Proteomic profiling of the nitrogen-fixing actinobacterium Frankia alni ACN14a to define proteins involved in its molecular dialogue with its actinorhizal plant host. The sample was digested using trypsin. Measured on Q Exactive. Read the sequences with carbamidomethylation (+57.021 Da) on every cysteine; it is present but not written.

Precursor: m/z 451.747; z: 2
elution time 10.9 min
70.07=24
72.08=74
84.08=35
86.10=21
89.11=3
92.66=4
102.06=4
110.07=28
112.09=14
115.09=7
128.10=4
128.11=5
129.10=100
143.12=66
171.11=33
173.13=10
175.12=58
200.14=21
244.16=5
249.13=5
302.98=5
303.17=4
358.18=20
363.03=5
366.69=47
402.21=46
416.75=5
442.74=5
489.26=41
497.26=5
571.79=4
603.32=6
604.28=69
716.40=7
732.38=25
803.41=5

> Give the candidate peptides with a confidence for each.
#1 VAKDWQR (secure, 99%)

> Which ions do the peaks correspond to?
175.12: y1, 303.17: y2, 489.26: y3, 604.28: y4, 732.38: y5, 366.69: y5(2+), 803.41: y6, 402.21: y6(2+), 171.11: b2, 358.18: y5-17(2+), 143.12: a2, 442.74: parent-18(2+), 200.14: int(AK), 72.08: V immonium, 84.08: K-17 immonium, 112.09: R-17 immonium

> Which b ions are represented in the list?
b2.

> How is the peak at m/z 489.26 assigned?
At m/z 489.26: y3, corresponding to the last 3 residues (WQR), charge 1+.

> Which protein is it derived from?
GTPase Era (era, Q0RP71), residues 298 to 304.